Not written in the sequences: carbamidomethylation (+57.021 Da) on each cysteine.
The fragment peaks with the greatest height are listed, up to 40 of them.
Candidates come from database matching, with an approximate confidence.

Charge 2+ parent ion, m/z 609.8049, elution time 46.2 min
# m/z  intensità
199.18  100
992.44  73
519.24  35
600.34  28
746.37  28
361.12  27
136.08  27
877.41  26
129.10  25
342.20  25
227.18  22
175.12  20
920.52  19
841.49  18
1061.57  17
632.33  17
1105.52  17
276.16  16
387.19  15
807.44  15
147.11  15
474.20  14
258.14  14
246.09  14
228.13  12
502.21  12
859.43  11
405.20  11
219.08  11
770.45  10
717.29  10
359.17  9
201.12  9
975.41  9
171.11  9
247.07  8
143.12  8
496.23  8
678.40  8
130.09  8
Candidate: LLDMNLNEEK
ID confidence: 0.99
PTMs: none | Chemical formula: C51H87N13O19S | Mass error: -0.8 ppm | Share of listed intensity explained: 72% | Cleavages seen: 9 of 9
Peak annotations: 129.10 is y1-H2O, 130.09 is y1-NH3, 147.11 is y1, 199.18 is a2, 219.08 is DM-CO internal, 227.18 is b2, 228.13 is NL internal, 246.09 is MN internal, 247.07 is DM internal, 258.14 is y2-H2O, 276.16 is y2, 342.20 is b3, 359.17 is MNL internal, 361.12 is DMN internal, 387.19 is y3-H2O, 405.20 is y3, 474.20 is LDMN internal, 502.21 is y4-NH3, 519.24 is y4, 632.33 is y5, 746.37 is y6, 877.41 is y7, 975.41 is y8-NH3, 992.44 is y8, 1105.52 is y9

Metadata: Source organism: Homo sapiens. Ions fragmented via HCD.